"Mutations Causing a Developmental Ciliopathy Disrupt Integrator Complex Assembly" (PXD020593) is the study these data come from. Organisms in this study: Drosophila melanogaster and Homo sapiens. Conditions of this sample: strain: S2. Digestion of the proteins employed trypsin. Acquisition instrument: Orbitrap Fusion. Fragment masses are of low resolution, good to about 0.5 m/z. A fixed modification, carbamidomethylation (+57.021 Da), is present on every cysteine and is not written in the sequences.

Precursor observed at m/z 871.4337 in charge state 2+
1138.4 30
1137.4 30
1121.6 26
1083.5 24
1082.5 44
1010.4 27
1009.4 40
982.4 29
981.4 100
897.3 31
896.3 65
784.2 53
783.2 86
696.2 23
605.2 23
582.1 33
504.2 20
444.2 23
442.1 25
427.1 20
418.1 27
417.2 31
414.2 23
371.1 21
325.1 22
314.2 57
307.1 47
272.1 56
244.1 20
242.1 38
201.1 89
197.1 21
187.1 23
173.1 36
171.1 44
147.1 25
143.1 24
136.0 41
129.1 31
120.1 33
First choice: GLAEAYQLLSNFQCK (prob. 99%)
PTMs: only the fixed ones | Elemental formula: C77H120N20O24S | Calculated monoisotopic mass: 1740.8505 Da | Explained intensity: 52% | Cleavages seen: 12 of 14 | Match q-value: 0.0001 | Measured neutral mass: 1740.853 Da
Ions assigned:
1138.4 30 none
1137.4 30 y9
1121.6 26 none
1083.5 24 none
1082.5 44 none
1010.4 27 y8 13C
1009.4 40 y8
982.4 29 none
981.4 100 none
897.3 31 y7 13C
896.3 65 y7
784.2 53 y6 13C
783.2 86 y6
696.2 23 y5
605.2 23 b6
582.1 33 y4
504.2 20 none
444.2 23 none
442.1 25 b5
427.1 20 none
418.1 27 none
417.2 31 none
414.2 23 a5
371.1 21 b4
325.1 22 none
314.2 57 none
307.1 47 y2
272.1 56 none
244.1 20 none
242.1 38 b3
201.1 89 none
197.1 21 none
187.1 23 none
173.1 36 none
171.1 44 b2
147.1 25 y1
143.1 24 a2
136.0 41 Imm-Y
129.1 31 y1-H2O
120.1 33 Imm-F